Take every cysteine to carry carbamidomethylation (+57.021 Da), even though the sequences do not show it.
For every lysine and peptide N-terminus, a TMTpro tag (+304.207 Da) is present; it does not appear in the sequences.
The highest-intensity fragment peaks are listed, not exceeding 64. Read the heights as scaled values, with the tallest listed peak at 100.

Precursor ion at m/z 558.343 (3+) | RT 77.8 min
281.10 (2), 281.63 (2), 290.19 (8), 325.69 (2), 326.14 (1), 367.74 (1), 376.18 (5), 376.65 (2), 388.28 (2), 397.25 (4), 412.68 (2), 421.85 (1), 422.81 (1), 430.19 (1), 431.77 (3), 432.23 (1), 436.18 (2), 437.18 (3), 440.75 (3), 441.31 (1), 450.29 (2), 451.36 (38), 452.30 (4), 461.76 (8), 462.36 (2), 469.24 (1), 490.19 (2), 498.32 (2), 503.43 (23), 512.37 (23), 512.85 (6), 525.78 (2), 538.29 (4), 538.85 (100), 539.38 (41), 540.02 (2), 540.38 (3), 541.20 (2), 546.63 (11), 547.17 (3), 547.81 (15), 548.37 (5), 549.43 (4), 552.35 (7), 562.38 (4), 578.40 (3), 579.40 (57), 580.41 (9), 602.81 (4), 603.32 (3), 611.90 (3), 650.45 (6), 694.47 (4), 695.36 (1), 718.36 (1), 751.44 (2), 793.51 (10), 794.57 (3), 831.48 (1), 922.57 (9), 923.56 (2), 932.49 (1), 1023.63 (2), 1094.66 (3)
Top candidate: LYLVETAQK, 99%
Formula: C65[13C]14H131N13[15N]4O21
Theoretical neutral mass: 1672.0057 Da
Share of listed intensity explained: 75%
Source protein: Acetylornithine deacetylase/Succinyl-diaminopimelate desuccinylase-related deacylase (KY5_1509c, A0A291Q4V6)
Assigned peaks: 290.19 [y2^2], 325.69 [y3^2], 376.18 [y4^2], 388.28 [b4-18^2], 397.25 [b4^2], 431.77 [y5-18^2], 440.75 [y5^2], 451.36 [y1], 452.30 [y1 isotope], 461.76 [b5^2], 503.43 [b6-18^2], 512.37 [b6^2], 538.85 [b7-18^2], 546.63 [y7^2], 547.81 [b7^2], 562.38 [y2-17], 579.40 [y2], 580.41 [y2 isotope], 611.90 [b8^2], 650.45 [y3], 694.47 [b3], 695.36 [b3 isotope], 751.44 [y4], 793.51 [b4], 794.57 [b4 isotope], 922.57 [b5], 923.56 [b5 isotope], 1023.63 [b6], 1094.66 [b7]

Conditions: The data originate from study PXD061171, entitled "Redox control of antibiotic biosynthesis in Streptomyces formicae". Taxonomy: Streptomyces formicae. Sample conditions: material: whole-cell biomass; medium: SFM agar; time: 5 days growth. Proteins were digested with trypsin. Instrument: Orbitrap Eclipse (fragmentation by CID). Fragment m/z values are accurate only to about 0.5.